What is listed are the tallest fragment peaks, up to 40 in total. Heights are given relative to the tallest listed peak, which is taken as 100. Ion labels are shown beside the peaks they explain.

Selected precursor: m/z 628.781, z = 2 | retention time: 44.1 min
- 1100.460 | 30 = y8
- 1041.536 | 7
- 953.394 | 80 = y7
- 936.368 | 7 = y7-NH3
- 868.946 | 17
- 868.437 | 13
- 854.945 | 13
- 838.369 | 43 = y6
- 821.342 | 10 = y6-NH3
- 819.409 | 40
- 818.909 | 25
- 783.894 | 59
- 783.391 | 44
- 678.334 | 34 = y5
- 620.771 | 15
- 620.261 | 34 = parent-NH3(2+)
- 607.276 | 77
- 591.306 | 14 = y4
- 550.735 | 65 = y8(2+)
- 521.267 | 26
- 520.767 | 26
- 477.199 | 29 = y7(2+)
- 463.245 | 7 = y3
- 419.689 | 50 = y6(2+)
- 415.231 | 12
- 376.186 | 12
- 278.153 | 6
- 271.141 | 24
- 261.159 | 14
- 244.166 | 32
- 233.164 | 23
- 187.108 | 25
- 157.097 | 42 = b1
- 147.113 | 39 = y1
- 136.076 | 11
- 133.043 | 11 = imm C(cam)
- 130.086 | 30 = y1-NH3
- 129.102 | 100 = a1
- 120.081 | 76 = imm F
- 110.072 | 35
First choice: [Carbamyl]-LFDC[Carbamidomethyl]SQC[Carbamidomethyl]RK
Match confidence: 99%
Elemental formula: C50H81N17O17S2; Calculated monoisotopic mass: 1255.5438 Da; Cleavages seen: 7 of 8; Organism: Homo sapiens; Precursor neutral mass: 1255.547 Da; Order taken from the database: C7-R8

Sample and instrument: Sampled organism(s): Homo sapiens. The proteins had been digested by trypsin. The data were collected using HCD fragmentation.